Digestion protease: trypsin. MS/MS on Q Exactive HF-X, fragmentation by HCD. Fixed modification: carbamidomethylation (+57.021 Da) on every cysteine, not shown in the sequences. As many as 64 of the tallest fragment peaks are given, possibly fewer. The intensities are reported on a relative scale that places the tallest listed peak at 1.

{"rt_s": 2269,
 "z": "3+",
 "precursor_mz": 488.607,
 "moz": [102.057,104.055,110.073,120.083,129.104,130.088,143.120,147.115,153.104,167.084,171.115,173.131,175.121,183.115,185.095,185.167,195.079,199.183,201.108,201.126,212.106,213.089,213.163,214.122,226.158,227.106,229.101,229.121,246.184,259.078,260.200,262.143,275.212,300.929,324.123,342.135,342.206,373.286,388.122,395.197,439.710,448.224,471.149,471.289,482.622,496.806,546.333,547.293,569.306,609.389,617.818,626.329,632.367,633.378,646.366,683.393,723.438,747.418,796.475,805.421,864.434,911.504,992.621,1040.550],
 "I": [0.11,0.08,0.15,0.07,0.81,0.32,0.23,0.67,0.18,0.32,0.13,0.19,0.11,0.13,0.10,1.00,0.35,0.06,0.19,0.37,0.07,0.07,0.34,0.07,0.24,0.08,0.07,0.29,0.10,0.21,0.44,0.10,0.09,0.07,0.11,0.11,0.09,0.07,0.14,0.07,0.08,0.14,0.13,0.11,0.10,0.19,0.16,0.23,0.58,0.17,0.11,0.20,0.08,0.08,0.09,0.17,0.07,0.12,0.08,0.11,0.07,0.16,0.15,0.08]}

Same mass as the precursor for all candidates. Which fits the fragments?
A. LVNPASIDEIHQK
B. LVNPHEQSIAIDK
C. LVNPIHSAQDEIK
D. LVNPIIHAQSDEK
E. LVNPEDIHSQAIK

(E)
Matched b and y ions per candidate: 5 for A, 7 for B, 6 for C, 5 for D and 10 for E.

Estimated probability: 99%
Peak assignments: 147.12 (y1+ +K), 260.20 (y2+ +I), 546.33 (y5+ +SQA), 683.39 (y6+ +H), 796.48 (y7+ +I), 911.50 (y8+ +D), 1040.55 (y9+ +E), 569.31 (y10++ +P), 626.33 (y11++ +N), 213.16 (b2+ +LV), 129.10 (y1-H2O+), 130.09 (y1-NH3+), 617.82 (y11-NH3++), 185.17 (a2+), 324.12 (internal-PED-H2O), 342.14 (internal-PED), 102.06 (Imm-E), 110.07 (Imm-H)